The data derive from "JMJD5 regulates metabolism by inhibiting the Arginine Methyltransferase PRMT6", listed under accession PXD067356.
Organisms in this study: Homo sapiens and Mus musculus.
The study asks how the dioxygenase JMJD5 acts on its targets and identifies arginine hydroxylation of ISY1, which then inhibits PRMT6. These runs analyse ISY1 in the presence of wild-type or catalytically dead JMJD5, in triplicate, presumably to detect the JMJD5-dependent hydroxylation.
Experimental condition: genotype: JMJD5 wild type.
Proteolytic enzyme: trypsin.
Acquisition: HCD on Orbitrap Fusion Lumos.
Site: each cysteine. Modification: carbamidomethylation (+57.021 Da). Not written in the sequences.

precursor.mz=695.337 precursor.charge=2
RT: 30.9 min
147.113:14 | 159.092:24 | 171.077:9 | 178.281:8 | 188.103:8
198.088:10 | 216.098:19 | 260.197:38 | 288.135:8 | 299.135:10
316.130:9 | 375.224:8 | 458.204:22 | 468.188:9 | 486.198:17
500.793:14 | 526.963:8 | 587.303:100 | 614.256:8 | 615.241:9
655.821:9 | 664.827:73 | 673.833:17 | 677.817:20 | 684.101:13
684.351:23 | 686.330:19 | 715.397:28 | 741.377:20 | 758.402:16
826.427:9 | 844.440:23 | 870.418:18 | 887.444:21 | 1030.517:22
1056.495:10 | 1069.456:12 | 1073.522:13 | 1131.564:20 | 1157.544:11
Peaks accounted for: 147.11: y1, 159.09: imm. W, 188.10: a2, 198.09: b2-H2O, 216.10: b2, 260.20: y2, 288.14: TW internal, 299.14: b3-H2O, 316.13: WE internal, 375.22: y3, 486.20: b4-NH3, 587.30: y5, 614.26: b5-H2O, 615.24: b5-NH3, 686.33: parent-H2O^2, 741.38: y6-NH3, 758.40: y6, 870.42: y7-NH3, 887.44: y7, 1056.50: y8-NH3, 1073.52: y8, 1157.54: y9-NH3
Peptide matches: {"QSTWEK[+43.0058]PDDLK": "fairly confident"}
Formula: C60H92N16O22
Monoisotopic mass: 1388.6572 Da
Intensity explained: 55%
Backbone bonds with an ion: 8 of 10
Neutral mass: 1388.659 Da
Residues the ladder does not order: Q1-S2, P7-D8